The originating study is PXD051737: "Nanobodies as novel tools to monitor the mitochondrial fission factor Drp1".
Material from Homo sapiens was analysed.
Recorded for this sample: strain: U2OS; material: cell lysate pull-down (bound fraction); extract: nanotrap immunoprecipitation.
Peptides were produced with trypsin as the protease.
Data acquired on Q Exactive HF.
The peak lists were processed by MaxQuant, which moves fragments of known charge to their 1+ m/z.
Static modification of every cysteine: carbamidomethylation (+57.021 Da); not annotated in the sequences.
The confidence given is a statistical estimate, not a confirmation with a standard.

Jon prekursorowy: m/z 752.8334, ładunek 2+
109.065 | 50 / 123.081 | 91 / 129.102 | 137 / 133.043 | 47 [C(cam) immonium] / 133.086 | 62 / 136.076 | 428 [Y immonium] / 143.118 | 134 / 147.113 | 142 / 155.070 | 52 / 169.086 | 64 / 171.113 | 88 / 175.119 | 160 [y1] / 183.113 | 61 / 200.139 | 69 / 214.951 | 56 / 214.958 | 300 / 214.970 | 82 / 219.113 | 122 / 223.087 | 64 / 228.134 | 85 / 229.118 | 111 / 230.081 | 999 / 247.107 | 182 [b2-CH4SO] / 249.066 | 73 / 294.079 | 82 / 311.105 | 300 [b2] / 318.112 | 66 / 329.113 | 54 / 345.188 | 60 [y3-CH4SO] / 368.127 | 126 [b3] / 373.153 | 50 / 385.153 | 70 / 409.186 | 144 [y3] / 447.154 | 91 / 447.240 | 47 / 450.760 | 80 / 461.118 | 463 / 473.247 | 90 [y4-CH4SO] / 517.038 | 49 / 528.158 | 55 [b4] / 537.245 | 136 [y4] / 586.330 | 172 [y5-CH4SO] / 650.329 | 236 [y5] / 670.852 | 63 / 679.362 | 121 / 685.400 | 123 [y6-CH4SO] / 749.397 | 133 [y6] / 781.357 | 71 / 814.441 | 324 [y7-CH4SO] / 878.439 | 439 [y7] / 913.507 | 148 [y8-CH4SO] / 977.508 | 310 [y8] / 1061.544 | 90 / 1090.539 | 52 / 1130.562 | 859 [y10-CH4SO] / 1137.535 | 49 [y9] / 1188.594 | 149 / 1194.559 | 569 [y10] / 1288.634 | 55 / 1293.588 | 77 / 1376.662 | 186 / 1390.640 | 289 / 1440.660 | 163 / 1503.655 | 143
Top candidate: YM(+15.99)GCVEVLQSM(+15.99)R (secure)
Modifications: oxidation on M2 and oxidation on M11
Elemental formula: C61H101N17O21S3
Share of listed intensity explained: 49%
Backbone bonds with an ion: 9 of 11
Precursor neutral mass: 1503.652 Da
Residues whose order the peaks leave open: Y1-M2, S10-M11